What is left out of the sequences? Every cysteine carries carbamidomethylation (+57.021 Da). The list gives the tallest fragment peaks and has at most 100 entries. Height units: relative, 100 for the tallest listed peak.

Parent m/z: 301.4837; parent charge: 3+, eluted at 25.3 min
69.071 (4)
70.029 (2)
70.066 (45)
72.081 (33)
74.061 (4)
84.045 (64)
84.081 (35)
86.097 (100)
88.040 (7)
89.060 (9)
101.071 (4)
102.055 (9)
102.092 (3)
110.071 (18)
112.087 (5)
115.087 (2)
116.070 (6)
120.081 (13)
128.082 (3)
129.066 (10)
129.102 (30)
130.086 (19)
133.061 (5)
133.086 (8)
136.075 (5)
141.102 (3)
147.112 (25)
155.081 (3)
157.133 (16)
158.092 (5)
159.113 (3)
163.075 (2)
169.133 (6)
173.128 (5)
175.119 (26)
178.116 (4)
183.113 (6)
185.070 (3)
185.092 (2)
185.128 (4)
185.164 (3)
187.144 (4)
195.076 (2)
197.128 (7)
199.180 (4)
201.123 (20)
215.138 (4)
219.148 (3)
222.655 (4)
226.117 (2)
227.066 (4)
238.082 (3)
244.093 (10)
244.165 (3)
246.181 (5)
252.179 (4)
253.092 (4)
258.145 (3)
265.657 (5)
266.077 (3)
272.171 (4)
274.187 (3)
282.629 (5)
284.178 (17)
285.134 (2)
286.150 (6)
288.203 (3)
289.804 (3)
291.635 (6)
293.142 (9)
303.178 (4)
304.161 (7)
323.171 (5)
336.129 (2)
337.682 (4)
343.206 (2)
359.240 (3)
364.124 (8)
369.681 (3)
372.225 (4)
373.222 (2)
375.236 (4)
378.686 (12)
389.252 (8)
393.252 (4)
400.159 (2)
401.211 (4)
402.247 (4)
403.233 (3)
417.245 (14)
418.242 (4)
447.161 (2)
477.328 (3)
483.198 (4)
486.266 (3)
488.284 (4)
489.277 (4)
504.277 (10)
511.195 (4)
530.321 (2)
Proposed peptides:
  EQDHFVK: fairly high, 95%
Modified residues: none
Elemental formula: C40H59N11O13
Matched intensity: 36%
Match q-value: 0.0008
Protein: Pleckstrin homology-like domain family B member 2 (Phldb2, Q8K1N2)
Position in protein: 778-784
Organism: Mus musculus
Neutral mass: 901.429 Da
Peak assignments:
  72.081 Imm-V
  74.061 y1²⁺
  84.045 Imm-E-H2O
  84.081 Imm-K-NH3
  88.040 Imm-D
  101.071 Imm-Q
  102.055 a1
  110.071 Imm-H
  120.081 Imm-F
  129.102 y1-H2O
  130.086 y1-NH3
  147.112 y1
  197.128 y3²⁺
  246.181 y2
  265.657 y4²⁺
  323.171 y5²⁺
  375.236 y3-H2O
  378.686 y6-NH3²⁺
  393.252 y3

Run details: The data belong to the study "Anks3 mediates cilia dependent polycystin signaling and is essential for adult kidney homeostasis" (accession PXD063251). Species of origin: Mus musculus. Experimental condition: strain: Pkd1 flox/flox; Pax8rtTA; TetOCre; material: primary kidney cell culture; extract: anti-Anks3 immunoprecipitate, 75 kDa gel band. Digested with trypsin. Source instrument: Q Exactive Plus.